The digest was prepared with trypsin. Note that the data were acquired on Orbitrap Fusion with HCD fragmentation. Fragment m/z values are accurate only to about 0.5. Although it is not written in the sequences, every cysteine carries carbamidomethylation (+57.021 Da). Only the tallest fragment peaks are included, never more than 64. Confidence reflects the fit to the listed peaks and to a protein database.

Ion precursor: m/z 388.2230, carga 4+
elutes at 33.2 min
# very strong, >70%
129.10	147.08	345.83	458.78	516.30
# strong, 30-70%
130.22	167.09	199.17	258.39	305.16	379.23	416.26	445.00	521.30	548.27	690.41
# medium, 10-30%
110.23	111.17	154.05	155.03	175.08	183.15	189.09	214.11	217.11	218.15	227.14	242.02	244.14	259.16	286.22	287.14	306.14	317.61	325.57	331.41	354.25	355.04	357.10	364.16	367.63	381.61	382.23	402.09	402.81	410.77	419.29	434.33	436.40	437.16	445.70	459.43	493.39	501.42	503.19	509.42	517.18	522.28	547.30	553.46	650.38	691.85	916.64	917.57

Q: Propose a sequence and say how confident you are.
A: ILHERLPGISESAK (confident, 99%)

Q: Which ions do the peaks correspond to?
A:
  147.08 y1
  218.15 y2
  305.16 y3
  434.33 y4
  521.30 y5
  227.14 b2
  364.16 b3
  493.39 b4
  916.64 b8
  458.78 b8++
  445.00 b12+++
  129.10 y1-H2O
  503.19 y5-H2O
  199.17 a2
  416.26 b11+++ or y4-H2O
  110.23 imm H
  522.28 y5 iso1

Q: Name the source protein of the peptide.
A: Succinate dehydrogenase flavoprotein subunit (sdhA, Q84FZ3), residues 333 to 346 (other genes whose proteins hold it: 1).

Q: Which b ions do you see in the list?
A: b2, b3, b4, b8 and b12.